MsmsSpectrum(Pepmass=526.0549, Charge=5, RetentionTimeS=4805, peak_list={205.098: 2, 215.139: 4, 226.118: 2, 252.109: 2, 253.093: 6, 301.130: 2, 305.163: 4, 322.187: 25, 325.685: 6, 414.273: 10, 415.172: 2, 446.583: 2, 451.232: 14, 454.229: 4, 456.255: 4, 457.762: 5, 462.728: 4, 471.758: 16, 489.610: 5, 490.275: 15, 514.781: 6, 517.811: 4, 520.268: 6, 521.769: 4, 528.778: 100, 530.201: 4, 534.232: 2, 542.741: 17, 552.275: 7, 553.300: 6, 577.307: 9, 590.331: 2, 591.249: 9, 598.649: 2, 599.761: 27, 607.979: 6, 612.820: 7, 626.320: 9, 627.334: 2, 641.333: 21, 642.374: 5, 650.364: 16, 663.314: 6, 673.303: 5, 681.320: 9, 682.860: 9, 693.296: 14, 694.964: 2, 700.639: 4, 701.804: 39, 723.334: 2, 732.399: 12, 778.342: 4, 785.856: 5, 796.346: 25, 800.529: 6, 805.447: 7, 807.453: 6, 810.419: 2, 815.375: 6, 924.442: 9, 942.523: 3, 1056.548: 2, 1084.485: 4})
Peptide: KLTALDYHNPAGFNC[+57.0215]KDETEFR, 99%
Modifications: carbamidomethylation on C15; Elemental formula: C115H172N32O37S; From protein: RNA transcription, translation and transport factor protein (RTRAF, Q9Y224)
Fragment ions: 322.187: y2 +FR, 451.232: y3 +E, 226.118: y3^2, 552.275: y4 +T, 681.320: y5 +E, 796.346: y6 +D, 924.442: y7 +K, 462.728: y7^2, 1084.485: y8 +C[+57.0215], 542.741: y8^2, 599.761: y9^2 +N, 673.303: y10^2 +F, 701.804: y11^2 +G, 785.856: y13^2 +PA, 700.639: y17^3, 414.273: b4, 642.374: b6 +LD, 805.447: b7 +Y, 942.523: b8 +H, 471.758: b8^2, 1056.548: b9 +N, 528.778: b9^2, 577.307: b10^2 +P, 612.820: b11^2 +A, 641.333: b12^2 +G, 305.163: y2-17, 663.314: y5-18, 778.342: y6-18, 534.232: y8-17^2, 591.249: y9-17^2, 693.296: y11-17^2, 520.268: b9-17^2, 205.098: GF internal, 215.139: LT internal, 252.109: HN internal, 301.130: YH internal, 415.172: YHN internal, 530.201: DYHN internal

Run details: Derived from Homo sapiens. The study maps the protein interaction partners of MAGED2 in HEK293T cells using three different strategies. One strategy compares immunoprecipitations of wild-type MAGED2 and the R446C variant against control immunoprecipitations in triplicate. Conditions of this sample: strain: HEK293T; material: cells. Digestion: trypsin. Peptide fragmentation: HCD.